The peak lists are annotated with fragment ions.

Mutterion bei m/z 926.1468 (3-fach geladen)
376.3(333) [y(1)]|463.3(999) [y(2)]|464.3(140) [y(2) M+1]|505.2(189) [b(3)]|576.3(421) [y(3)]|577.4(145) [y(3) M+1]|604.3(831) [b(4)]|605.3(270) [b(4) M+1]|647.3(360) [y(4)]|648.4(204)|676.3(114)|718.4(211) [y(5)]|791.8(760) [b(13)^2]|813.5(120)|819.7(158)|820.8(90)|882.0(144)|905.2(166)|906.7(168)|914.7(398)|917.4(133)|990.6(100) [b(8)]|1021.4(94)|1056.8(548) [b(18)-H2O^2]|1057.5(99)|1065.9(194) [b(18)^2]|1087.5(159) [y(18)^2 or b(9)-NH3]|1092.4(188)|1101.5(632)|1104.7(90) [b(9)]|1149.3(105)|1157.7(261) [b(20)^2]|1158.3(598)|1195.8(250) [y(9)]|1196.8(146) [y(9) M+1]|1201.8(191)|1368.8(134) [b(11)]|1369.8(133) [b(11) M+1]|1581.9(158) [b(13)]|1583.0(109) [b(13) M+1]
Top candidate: [+229.1629]-AGFVPSTTNTYNVNDM[+15.9949]TAAISK[+229.1629] (99%)
Modifications: a TMT 6/10/11-plex tag on the N-terminus, oxidation on M16 and a TMT 6/10/11-plex tag on K22
Formula: C115[13C]8H196N28[15N]2O40S
Precursor mass error: +1.1 ppm
Cleavages seen: 11 of 21

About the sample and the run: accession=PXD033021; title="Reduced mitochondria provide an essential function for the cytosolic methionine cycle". The sample derives from Paratrimastix pyriformis. Experimental condition: material: cells; tmt channels: differential centrifugation subcellular fractions (LOPIT). The proteins were cleaved with trypsin. Fragmentation was carried out by CID, with Orbitrap Fusion as the instrument. Fragment masses are of low resolution, good to about 0.5 m/z.